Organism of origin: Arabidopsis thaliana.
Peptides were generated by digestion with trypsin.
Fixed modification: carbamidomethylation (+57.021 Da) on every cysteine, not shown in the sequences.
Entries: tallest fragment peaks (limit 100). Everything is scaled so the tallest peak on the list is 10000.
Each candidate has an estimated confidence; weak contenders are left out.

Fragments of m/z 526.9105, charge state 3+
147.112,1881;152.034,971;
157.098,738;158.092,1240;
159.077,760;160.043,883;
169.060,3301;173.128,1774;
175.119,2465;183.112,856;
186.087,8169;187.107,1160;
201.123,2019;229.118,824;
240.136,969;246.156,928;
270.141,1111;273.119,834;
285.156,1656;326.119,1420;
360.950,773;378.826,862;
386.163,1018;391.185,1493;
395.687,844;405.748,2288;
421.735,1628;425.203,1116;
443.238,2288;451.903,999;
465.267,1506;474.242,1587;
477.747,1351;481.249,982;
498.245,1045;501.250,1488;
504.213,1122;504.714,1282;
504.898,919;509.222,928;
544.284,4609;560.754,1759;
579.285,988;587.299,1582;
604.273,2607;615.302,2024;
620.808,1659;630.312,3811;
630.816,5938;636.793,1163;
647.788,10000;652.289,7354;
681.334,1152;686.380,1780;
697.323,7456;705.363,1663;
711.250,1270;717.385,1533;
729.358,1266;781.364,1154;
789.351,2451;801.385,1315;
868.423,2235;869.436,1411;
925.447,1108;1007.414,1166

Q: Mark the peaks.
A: 175.12 (y1) | 652.29 (y5) | 789.35 (y6) | 1007.41 (y8) | 504.21 (y8++) | 560.75 (y9++) | 604.27 (y10++) | 647.79 (y11++) | 697.32 (y12++) | 186.09 (b2) | 285.16 (b3) | 169.06 (b2-NH3) | 158.09 (a2) | 504.71 (y8++ isotope)

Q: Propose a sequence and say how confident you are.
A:
* GQVSSLSMHPYGCR	almost certain